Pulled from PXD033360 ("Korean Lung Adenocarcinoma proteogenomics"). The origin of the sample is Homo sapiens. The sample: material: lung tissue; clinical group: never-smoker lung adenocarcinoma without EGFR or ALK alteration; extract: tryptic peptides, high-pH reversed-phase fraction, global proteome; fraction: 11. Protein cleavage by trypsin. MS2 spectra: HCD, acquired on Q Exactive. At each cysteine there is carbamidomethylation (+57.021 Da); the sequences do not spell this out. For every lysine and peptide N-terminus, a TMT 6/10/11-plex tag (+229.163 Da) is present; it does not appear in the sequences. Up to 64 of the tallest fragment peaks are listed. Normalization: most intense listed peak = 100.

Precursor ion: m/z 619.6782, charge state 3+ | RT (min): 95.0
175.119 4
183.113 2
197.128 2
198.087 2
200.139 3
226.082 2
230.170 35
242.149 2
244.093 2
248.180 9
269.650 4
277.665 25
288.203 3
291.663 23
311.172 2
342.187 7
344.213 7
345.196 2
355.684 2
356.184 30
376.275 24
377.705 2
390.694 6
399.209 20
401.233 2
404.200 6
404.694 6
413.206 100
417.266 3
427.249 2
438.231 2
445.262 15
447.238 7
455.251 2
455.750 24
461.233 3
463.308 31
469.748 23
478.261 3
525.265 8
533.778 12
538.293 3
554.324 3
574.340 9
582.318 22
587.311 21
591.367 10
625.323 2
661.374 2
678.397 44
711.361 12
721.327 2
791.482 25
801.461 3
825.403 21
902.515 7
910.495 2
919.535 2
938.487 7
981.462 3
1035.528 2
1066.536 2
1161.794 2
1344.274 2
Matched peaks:
- int. EN-H2O, 226.082
- intact tag, 230.170
- int. IQ, 242.149
- int. EN, 244.093
- b3++, 291.663
- b1+, 344.213
- b4++, 356.184
- y1+, 376.275
- b5-H2O++, 404.200
- b5-NH3++, 404.694
- b5++, 413.206
- a2+, 417.266
- b2-H2O+, 427.249
- b2+, 445.262
- b6-NH3++, 461.233
- y2+, 463.308
- b6++, 469.748
- b7-NH3++, 525.265
- b7++, 533.778
- a3+, 554.324
- y3-NH3+, 574.340
- b3+, 582.318
- y3+, 591.367
- b9-NH3++, 625.323
- y4-NH3+, 661.374
- y4+, 678.397
- b4+, 711.361
- y5+, 791.482
- b5+, 825.403
- y6-NH3+, 902.515
- a6+, 910.495
- y6+, 919.535
- b6+, 938.487
Candidate sequences:
1) NTHENIQLSQSK [99%]
Error: -1.6 ppm | Bond coverage: 11 of 11 | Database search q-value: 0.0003 | Protein's organism: Homo sapiens | Precursor neutral mass: 1856.013 Da